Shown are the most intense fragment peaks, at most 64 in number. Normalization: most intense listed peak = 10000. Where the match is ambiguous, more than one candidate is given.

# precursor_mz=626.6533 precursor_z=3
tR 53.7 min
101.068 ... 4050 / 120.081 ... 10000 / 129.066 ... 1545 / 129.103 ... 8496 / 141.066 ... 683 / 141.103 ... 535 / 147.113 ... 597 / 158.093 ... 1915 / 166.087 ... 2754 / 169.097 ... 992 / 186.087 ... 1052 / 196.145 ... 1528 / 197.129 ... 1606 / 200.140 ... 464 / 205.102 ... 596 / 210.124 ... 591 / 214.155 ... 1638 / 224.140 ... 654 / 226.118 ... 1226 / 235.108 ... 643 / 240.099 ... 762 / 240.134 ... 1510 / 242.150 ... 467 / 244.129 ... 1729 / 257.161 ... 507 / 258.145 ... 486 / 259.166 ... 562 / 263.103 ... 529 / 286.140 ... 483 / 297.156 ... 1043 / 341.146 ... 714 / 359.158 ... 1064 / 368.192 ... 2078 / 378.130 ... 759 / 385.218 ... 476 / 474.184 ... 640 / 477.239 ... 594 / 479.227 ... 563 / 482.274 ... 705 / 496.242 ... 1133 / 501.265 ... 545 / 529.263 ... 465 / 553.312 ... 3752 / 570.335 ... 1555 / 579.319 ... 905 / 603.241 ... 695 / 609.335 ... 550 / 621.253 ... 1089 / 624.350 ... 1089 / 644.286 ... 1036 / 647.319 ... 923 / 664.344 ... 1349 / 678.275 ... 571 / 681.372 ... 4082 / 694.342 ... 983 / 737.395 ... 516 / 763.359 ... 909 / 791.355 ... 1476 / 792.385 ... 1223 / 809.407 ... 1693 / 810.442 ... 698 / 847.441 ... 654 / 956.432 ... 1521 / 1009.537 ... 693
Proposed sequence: NAKPAAQQIFDDKDGLF - firm
Monoisotopic mass: 1876.9319 Da
Error: +3.3 ppm
Intensity explained: 44%
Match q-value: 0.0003
Observed mass: 1876.938 Da
Order not fixed by the main ion series: N1-A2, K3-A5, Q8-I9, F10-D11, K13-L16
Peaks accounted for: immonium F (120.081); a_2 (158.093); y_1 (166.087); b_2 (186.087); internal-PAA (240.134); internal-DGL (286.140); b_3-NH3 (297.156); internal-DDK (359.158); internal-PAAQ (368.192); internal-FDD (378.130); internal-DDKD (474.184); b_5 (482.274); b_6 (553.312); y_5 (579.319); internal-PAAQQI (609.335); b_7-NH3 (664.344); b_7 (681.372); y_6 (694.342); y_7-H2O (791.355); y_8 (956.432)

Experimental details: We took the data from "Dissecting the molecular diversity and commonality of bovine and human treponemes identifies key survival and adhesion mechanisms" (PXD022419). Recorded for this sample: material: cell pellet. Digestion enzyme: trypsin. Note that the instrument was Q Exactive.